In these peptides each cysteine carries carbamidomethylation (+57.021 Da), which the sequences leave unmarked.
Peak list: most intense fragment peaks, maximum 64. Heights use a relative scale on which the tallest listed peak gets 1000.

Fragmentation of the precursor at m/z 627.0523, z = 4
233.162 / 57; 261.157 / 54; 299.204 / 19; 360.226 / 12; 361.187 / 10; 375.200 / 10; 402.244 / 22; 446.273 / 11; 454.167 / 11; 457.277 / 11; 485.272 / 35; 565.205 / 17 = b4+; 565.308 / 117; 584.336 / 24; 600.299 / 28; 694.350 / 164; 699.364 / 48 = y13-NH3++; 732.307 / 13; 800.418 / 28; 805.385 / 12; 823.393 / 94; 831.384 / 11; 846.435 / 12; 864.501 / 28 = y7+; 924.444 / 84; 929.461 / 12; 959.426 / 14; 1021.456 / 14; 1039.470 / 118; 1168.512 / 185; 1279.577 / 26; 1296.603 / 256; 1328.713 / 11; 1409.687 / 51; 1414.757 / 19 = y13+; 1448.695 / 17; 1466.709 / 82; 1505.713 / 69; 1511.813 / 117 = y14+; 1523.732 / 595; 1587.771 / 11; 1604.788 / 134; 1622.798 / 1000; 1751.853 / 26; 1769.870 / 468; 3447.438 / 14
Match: FCEQVNTDPSGPTHAPWLLAHK
Certainty: 0.60
Measured neutral mass: 2504.180 Da

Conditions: Taxonomy: Mus musculus. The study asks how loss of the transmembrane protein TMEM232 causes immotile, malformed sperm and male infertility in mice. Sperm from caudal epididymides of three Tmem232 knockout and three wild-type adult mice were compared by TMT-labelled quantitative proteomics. Experimental condition: material: sperm from caudal epididymis; time: 8 weeks old; multiplexed genotypes: Tmem232 knockout and wild type. Digest: trypsin. The data come from timsTOF Pro. Peaks come from MaxQuant's processed lists, in which most multiply charged fragments are given as 1+.